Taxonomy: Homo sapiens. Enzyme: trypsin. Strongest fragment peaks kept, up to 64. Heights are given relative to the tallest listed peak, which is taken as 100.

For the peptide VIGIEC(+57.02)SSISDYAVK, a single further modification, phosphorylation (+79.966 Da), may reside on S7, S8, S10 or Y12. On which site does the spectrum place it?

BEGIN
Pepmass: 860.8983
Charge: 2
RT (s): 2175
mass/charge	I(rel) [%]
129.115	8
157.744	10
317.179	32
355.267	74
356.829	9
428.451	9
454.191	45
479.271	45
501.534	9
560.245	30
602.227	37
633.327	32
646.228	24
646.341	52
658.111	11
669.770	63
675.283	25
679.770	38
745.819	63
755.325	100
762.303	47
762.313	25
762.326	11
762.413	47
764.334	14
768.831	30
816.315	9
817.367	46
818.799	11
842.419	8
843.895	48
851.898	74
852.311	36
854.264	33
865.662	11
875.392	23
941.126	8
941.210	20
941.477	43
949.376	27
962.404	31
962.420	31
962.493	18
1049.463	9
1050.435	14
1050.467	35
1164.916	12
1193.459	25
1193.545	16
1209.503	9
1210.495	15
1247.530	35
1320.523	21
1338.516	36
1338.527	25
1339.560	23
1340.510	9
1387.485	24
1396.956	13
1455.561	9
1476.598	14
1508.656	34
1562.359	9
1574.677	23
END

The evidence from y4 at 560.245 and y5 at 675.283 fits Y12 and not S10. It is Y12, and not S8, that fits y4 at 560.245, y5 at 675.283 and y6 at 762.303. y4 at 560.245, y6 at 762.303 and y8 at 962.420 will fit Y12 but will not fit S7. So it is Y12: VIGIEC(+57.02)SSISDY(+79.97)AVK.

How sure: confident
What each peak is:
y4 560.245
y5 675.283
y6 762.303
y7 875.392
y8 962.420
y9 1049.463
y10 1209.503
y11 1338.527
y11++ 669.770
y13 1508.656
b14 1574.677
y11-H2O 1320.523
y13-H2O++ 745.819
b9-H2O 941.477
precursor-H2O++ 851.898